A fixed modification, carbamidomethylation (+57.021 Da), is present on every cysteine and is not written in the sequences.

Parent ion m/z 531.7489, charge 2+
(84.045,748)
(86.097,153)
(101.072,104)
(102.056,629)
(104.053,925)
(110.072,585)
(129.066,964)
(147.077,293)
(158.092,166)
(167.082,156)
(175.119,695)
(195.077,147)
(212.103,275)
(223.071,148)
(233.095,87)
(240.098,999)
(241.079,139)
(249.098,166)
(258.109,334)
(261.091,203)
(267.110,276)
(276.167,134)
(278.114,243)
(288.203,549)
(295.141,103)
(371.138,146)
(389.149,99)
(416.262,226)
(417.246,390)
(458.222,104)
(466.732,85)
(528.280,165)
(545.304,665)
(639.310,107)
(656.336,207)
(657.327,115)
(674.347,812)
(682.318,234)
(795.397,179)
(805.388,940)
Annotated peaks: 175.119: y(1) | 288.203: y(2) | 417.246: y(3) | 545.304: y(4) | 674.347: y(5) | 805.388: y(6) | 258.109: b(2) | 389.149: b(3) | 158.092: y(1)-17 | 528.280: y(4)-17 | 656.336: y(5)-18 | 657.327: y(5)-17 | 458.222: y(7)-18(2+) | 240.098: b(2)-18 | 241.079: b(2)-17 | 371.138: b(3)-18 | 102.056: a(1) | 233.095: int. ME-28 | 261.091: int. ME | 84.045: imm E-18 | 86.097: imm L/I | 101.072: imm Q | 104.053: imm M
Sequence: EQMEQELR, 99%
PTMs: none

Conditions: The digest was prepared with trypsin. Fragmented by HCD.